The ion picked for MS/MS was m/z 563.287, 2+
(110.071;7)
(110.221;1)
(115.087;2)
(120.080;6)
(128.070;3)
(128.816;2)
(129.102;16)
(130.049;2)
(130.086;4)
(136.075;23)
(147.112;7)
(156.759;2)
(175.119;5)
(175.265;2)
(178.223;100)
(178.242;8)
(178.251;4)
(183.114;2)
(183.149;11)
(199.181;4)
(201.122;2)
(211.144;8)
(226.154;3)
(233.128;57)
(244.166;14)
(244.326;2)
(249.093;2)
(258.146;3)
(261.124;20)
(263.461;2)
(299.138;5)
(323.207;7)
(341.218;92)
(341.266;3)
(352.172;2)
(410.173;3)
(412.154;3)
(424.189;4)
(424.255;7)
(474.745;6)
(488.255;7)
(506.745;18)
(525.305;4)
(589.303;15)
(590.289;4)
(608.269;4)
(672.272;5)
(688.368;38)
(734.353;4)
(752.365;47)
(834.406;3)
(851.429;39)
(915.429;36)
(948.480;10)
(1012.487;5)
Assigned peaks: 147.112 = y1+, 244.166 = y2+, 341.218 = y3+, 488.255 = y4+, 589.303 = y5+, 752.365 = y6+, 915.429 = y7+, 1012.487 = y8+, 506.745 = y8++, 211.144 = b2+, 129.102 = y1-H2O+, 130.086 = y1-NH3+, 226.154 = y2-H2O+, 323.207 = y3-H2O+, 424.255 = y4-CH4SO+, 525.305 = y5-CH4SO+, 688.368 = y6-CH4SO+, 734.353 = y6-H2O+, 851.429 = y7-CH4SO+, 948.480 = y8-CH4SO+, 474.745 = y8-CH4SO++, 183.149 = a2+, 233.128 = internal-PY-CO, 249.093 = internal-TM(ox), 261.124 = internal-PY, 412.154 = internal-YTM(ox), 424.189 = internal-PYY, 672.272 = internal-PYYTM(ox), 136.075 = imm. Y
Likeliest peptide: IPYYTM(ox)PPK, secure, 99%
Modifications: oxidation on M6
Chemical formula: C54H80N10O14S
Calculated mass: 1124.5576 Da
Matched intensity: 74%
Backbone bonds with an ion: 8 of 8
Stretches of unproven order: none

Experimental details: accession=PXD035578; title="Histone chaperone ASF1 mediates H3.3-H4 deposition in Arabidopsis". Species sampled: Arabidopsis thaliana. The study asks whether the Arabidopsis histone chaperone ASF1 works with the HIRA (H3.3) or CAF-1 (H3.1) deposition pathway. Immunoprecipitation-mass spectrometry of tagged ASF1A and ASF1B from inflorescences identified interacting proteins, alongside genetic, chromatin and transcriptomic analyses of asf1 mutants. Experimental condition: strain: Col-0; method: IP-MS, 140 min gradient, Orbitrap. Digestion: trypsin. The spectra were recorded with HCD fragmentation.